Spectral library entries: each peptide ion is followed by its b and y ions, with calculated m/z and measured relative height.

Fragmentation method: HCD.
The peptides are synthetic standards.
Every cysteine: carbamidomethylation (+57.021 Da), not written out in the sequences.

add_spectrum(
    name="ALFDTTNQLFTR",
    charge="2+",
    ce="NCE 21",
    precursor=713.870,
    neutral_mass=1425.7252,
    peaks=[(175.119, 12, "y(1)"), (185.128, 49, "b(2)"), (276.167, 33, "y(2)"), (332.197, 19, "b(3)"), (423.235, 46, "y(3)"), (447.224, 16, "b(4)"), (490.762, 6, "y(8) 2+"), (536.319, 24, "y(4)"), (548.271, 18, "b(5)"), (621.809, 100, "y(10) 2+"), (649.319, 6, "b(6)"), (664.378, 13, "y(5)"), (678.351, 9, "y(11) 2+"), (763.362, 3, "b(7)"), (778.421, 27, "y(6)"), (879.468, 30, "y(7)"), (891.421, 6, "b(8)"), (980.516, 25, "y(8)"), (1004.505, 9, "b(9)"), (1095.543, 38, "y(9)"), (1151.573, 5, "b(10)"), (1242.611, 27, "y(10)"), (1252.621, 2, "b(11)")]
)

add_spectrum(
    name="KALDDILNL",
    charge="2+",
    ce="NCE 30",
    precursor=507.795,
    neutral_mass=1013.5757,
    peaks=[(132.102, 23, "y(1)"), (200.139, 8, "b(2)"), (246.145, 38, "y(2)"), (313.223, 5, "b(3)"), (328.684, 1, "b(6) 2+"), (359.229, 3, "y(3)"), (385.226, 3, "b(7) 2+"), (428.250, 6, "b(4)"), (543.277, 19, "b(5)"), (656.361, 100, "b(6)"), (769.445, 52, "b(7)"), (883.488, 22, "b(8)")]
)

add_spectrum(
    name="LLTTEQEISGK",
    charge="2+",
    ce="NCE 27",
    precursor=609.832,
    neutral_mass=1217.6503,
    peaks=[(147.113, 4, "y(1)"), (204.134, 6, "y(2)"), (227.175, 47, "b(2)"), (291.166, 17, "y(3)"), (328.223, 9, "b(3)"), (404.250, 6, "y(4)"), (446.225, 3, "y(8) 2+"), (496.748, 15, "y(9) 2+"), (533.293, 5, "y(5)"), (553.290, 4, "y(10) 2+"), (661.352, 12, "y(6)"), (790.394, 19, "y(7)"), (815.415, 2, "b(7)"), (891.442, 29, "y(8)"), (992.490, 100, "y(9)"), (1072.552, 1, "b(10)"), (1105.573, 7, "y(10)")]
)

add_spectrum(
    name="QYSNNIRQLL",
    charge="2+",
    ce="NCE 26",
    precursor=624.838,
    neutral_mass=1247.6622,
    peaks=[(132.102, 13, "y(1)"), (245.186, 12, "y(2)"), (292.129, 23, "b(2)"), (373.245, 3, "y(3)"), (379.161, 6, "b(3)"), (438.720, 6, "b(7) 2+"), (479.277, 4, "y(8) 2+"), (502.749, 17, "b(8) 2+"), (529.346, 44, "y(4)"), (559.291, 19, "b(9) 2+"), (642.430, 21, "y(5)"), (756.473, 20, "y(6)"), (870.516, 21, "y(7)"), (876.432, 6, "b(7)"), (957.548, 100, "y(8)"), (1004.491, 5, "b(8)"), (1120.611, 13, "y(9)")]
)

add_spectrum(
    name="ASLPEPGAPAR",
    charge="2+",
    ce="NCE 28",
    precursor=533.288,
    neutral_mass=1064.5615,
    peaks=[(159.076, 3, "b(2)"), (272.160, 3, "b(3)"), (284.664, 34, "y(6) 2+"), (343.209, 5, "y(3)"), (369.213, 2, "b(4)"), (397.711, 92, "y(8) 2+"), (414.246, 1, "y(4)"), (454.253, 23, "y(9) 2+"), (471.267, 3, "y(5)"), (498.256, 3, "b(5)"), (568.320, 100, "y(6)"), (697.363, 8, "y(7)"), (794.416, 88, "y(8)"), (907.500, 2, "y(9)")]
)

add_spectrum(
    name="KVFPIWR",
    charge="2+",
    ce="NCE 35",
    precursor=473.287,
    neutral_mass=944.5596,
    peaks=[(175.119, 14, "y(1)"), (228.171, 7, "b(2)"), (286.171, 11, "y(4) 2+"), (359.705, 4, "y(5) 2+"), (361.198, 5, "y(2)"), (375.239, 6, "b(3)"), (474.282, 5, "y(3)"), (571.335, 75, "y(4)"), (718.404, 100, "y(5)"), (817.472, 43, "y(6)")]
)

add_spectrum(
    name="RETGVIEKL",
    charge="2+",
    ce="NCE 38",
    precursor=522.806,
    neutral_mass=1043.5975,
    peaks=[(132.102, 5, "y(1)"), (260.197, 41, "y(2)"), (286.151, 4, "b(2)"), (387.199, 3, "b(3)"), (389.239, 5, "y(3)"), (444.220, 24, "b(4)"), (457.259, 2, "b(8) 2+"), (543.289, 100, "b(5)"), (656.373, 61, "b(6)"), (785.415, 67, "b(7)"), (913.510, 6, "b(8)")]
)

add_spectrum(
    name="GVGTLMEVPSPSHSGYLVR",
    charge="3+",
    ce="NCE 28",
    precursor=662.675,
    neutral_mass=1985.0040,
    peaks=[(157.097, 15, "b(2)"), (175.119, 5, "y(1)"), (214.119, 6, "b(3)"), (315.166, 11, "b(4)"), (416.227, 2, "y(7) 2+"), (428.250, 5, "b(5)"), (508.270, 29, "y(9) 2+"), (551.786, 6, "y(10) 2+"), (559.291, 2, "b(6)"), (600.312, 100, "y(11) 2+"), (607.356, 2, "y(5)"), (649.846, 38, "y(12) 2+"), (688.333, 3, "b(7)"), (694.388, 6, "y(6)"), (714.367, 20, "y(13) 2+"), (779.888, 46, "y(14) 2+"), (787.402, 2, "b(8)"), (831.447, 5, "y(7)"), (836.430, 23, "y(15) 2+"), (886.954, 2, "y(16) 2+"), (906.453, 3, "b(18) 2+"), (915.464, 21, "y(17) 2+"), (1015.532, 12, "y(9)"), (1102.564, 4, "y(10)"), (1199.617, 32, "y(11)")]
)

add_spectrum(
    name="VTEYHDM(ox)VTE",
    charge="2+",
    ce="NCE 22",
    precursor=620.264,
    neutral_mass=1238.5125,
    peaks=[(148.060, 41, "y(1)"), (201.123, 26, "b(2)"), (249.108, 100, "y(2)"), (330.166, 3, "b(3)"), (348.177, 5, "y(3)"), (446.679, 10, "b(7) 2+"), (493.229, 2, "b(4)"), (495.212, 2, "y(4)"), (496.213, 21, "b(8) 2+"), (520.206, 2, "y(8) 2+"), (546.737, 92, "b(9) 2+"), (570.729, 7, "y(9) 2+"), (610.239, 2, "y(5)"), (630.288, 4, "b(5)"), (745.315, 5, "b(6)"), (747.298, 4, "y(6)"), (892.351, 27, "b(7)"), (910.361, 10, "y(7)"), (991.419, 100, "b(8)"), (1039.404, 33, "y(8)"), (1092.467, 34, "b(9)"), (1140.451, 15, "y(9)")]
)

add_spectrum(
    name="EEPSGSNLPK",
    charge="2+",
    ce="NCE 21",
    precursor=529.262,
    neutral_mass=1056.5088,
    peaks=[(244.166, 8, "y(2)"), (259.092, 12, "b(2)"), (400.219, 100, "y(8) 2+"), (558.325, 2, "y(5)"), (615.346, 4, "y(6)"), (702.378, 3, "y(7)"), (799.431, 25, "y(8)")]
)